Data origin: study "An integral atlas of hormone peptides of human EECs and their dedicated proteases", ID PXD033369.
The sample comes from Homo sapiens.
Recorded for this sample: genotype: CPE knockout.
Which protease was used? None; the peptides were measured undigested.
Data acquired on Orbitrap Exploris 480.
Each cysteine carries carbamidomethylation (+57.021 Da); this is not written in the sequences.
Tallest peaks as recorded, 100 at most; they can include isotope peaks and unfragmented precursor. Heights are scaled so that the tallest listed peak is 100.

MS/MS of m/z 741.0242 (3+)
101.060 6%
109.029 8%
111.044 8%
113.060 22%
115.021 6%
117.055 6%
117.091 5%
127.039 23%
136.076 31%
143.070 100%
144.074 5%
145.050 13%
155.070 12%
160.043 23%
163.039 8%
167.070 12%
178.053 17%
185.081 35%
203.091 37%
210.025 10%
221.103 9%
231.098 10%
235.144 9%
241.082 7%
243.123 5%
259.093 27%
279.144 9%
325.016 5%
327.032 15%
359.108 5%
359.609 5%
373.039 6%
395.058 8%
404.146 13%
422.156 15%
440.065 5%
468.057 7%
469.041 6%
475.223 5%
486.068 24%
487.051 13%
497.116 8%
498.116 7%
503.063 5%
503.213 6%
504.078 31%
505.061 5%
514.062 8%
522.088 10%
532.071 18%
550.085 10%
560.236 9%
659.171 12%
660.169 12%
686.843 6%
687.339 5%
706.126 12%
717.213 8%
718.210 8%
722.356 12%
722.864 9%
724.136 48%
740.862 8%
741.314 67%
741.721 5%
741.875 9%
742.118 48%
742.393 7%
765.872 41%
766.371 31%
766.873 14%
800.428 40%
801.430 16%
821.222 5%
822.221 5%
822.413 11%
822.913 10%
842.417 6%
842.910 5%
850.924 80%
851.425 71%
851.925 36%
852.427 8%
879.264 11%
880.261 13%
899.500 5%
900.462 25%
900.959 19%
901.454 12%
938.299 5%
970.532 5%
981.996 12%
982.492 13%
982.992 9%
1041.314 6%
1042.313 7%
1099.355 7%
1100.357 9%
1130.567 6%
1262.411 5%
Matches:
1) EEYVGLSANQCAVPAKDRVD (prob. 0.99)
Mods: only the fixed ones
Chemical formula: C93H149N27O34S
Theoretical neutral mass: 2220.0481 Da
Precursor mass error: +1.2 ppm
Bonds covered: 11 of 19
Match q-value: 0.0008
From protein: Trefoil factor 3 (TFF3, Q07654)
Protein positions: 22-41
Organism: Homo sapiens
Residues the ladder does not order: N9-Q10, P14-D20
Peak identities: 136.08 imm. Y | 231.10 a2+ | 241.08 b2-H2O+ | 259.09 b2+ | 404.15 b3-H2O+ | 422.16 b3+ | 503.21 b4-H2O+ | 560.24 b5-H2O+ | 686.84 y12++ | 687.34 y12++ isotope | 722.36 y13++ | 722.86 y13++ isotope | 765.87 y14++ | 766.37 y14++ isotope | 766.87 y14++ 2nd isotope | 800.43 y7+ | 801.43 y7+ isotope | 822.41 y15++ | 822.91 y15++ isotope | 842.42 y16-NH3++ | 850.92 y16++ | 851.43 y16++ isotope | 851.93 y16++ 2nd isotope | 852.43 y16++ 3rd isotope | 899.50 y8+ | 900.46 y17++ | 900.96 y17++ isotope | 901.45 y17++ 2nd isotope | 970.53 y9+ | 982.00 y18++ | 982.49 y18++ isotope | 982.99 y18++ 2nd isotope | 1130.57 y10+